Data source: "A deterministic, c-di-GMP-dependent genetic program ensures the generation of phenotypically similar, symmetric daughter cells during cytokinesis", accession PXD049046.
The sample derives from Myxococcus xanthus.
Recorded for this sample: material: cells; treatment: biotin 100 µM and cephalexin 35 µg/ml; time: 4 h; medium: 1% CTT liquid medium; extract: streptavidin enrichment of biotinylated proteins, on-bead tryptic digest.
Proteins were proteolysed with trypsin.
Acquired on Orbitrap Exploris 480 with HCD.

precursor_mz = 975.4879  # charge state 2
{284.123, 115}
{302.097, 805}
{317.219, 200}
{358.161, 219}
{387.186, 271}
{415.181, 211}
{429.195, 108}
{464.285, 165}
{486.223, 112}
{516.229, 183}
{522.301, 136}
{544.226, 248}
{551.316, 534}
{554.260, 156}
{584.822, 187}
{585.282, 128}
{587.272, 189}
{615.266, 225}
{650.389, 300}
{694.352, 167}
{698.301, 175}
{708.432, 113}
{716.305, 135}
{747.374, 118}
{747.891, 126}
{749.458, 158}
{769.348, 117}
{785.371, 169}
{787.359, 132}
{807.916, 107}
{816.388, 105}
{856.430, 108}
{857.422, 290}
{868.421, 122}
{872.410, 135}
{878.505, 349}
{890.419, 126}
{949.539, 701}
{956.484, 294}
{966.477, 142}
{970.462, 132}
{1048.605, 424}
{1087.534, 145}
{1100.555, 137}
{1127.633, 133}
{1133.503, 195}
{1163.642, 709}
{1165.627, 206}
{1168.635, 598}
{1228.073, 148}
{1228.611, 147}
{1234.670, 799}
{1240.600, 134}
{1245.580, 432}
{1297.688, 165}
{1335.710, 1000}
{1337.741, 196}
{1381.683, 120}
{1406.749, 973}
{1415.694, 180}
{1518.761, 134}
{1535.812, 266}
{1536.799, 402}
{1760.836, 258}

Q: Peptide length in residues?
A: Residues: 19.

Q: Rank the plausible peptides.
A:
- GEDLEATADVAEVVSFAVK [99%]

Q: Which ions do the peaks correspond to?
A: 302.10 -> b3, 317.22 -> y3, 358.16 -> internal EDL, 387.19 -> a4, 415.18 -> b4, 429.20 -> internal DLEA, 464.29 -> y4, 516.23 -> a5, 544.23 -> b5, 551.32 -> y5, 587.27 -> a6, 615.27 -> b6, 650.39 -> y6, 698.30 -> b7-18, 716.31 -> b7, 749.46 -> y7, 769.35 -> b8-18, 787.36 -> b8, 878.51 -> y8, 949.54 -> y9, 966.48 -> prec-18^2+, 1048.61 -> y10, 1163.64 -> y11, 1234.67 -> y12, 1335.71 -> y13, 1406.75 -> y14, 1518.76 -> y15-17, 1535.81 -> y15
Further peaks fit a co-eluting peptide: FGGPIGDVRDPETGLGIGTMVYGDFSIR (3+), giving 522.30 -> y4, 694.35 -> y6, 857.42 -> y7, 956.48 -> y8, 1087.53 -> y9, 1240.60 -> b12, 1415.69 -> y13